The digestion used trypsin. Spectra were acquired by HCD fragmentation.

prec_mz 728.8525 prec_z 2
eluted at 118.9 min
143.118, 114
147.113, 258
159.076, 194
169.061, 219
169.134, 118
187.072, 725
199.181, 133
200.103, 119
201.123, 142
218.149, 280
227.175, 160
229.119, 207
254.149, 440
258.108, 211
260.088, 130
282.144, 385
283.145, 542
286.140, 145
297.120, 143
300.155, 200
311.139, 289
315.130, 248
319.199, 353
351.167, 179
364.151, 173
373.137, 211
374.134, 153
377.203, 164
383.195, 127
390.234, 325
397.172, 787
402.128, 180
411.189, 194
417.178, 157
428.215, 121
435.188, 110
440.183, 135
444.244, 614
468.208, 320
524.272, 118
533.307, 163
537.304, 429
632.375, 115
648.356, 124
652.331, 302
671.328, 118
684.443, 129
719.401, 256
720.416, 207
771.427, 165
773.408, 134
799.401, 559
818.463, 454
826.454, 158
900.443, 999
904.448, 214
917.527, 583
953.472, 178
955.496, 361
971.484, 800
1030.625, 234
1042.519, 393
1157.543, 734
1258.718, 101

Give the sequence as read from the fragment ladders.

The precursor m/z of 728.8525 at charge 2+ translates to a neutral mass of 1455.690 Da.

y ladder, starting at 19.018 for water plus a proton, read from the C-terminus:
y1 147.113: +128.095 = K
y2 218.149: +71.036 = A
y3 319.199: +101.050 = T
y4 390.234: +71.035 = A
y5 537.304: +147.070 = F
y6 652.331: +115.027 = D
y7 799.401: +147.070 = F
y8 900.443: +101.042 = T
y9 971.484: +71.041 = A
y10 1042.519: +71.035 = A
y11 1157.543: +115.024 = D
From the final y ion to the whole peptide (MH+): 299.15 = perhaps L/I + W (order unknown)

b series read N-terminus first; origin at a proton (1.007):
b ion 187.072: +186.065 = perhaps W, or A + D, or E + G (order unknown)
b ion 300.155: +113.083 = L/I

Combined: (186.065 Da)LDAATFDFATAK. These steps give only the mass of each gap. L is written for L/I.

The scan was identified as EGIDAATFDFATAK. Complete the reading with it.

Gap 186.065 -> EG (186.064)
Whole peptide: calculated 1455.688 Da, measured 1455.690.

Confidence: near certain, 99%
Identified fragments: 147.113 y(1); 159.076 a(2); 169.061 b(2)-H2O; 187.072 b(2); 201.123 y(2)-NH3; 218.149 y(2); 229.119 internal-ID; 258.108 internal-DAA; 282.144 b(3)-H2O; 286.140 internal-GID; 300.155 b(3); 319.199 y(3); 364.151 internal-TFD; 390.234 y(4); 397.172 b(4)-H2O; 435.188 internal-ATFD; 468.208 b(5)-H2O; 537.304 y(5); 652.331 y(6); 799.401 y(7); 900.443 y(8); 953.472 y(9)-H2O; 971.484 y(9); 1042.519 y(10); 1157.543 y(11)
Likely also present: QADLLVVAGTITEK (2+), giving 200.103 b(2); 315.130 b(3); 377.203 y(3); 428.215 b(4); 648.356 y(6); 818.463 y(8); 917.527 y(9); 1258.718 y(12)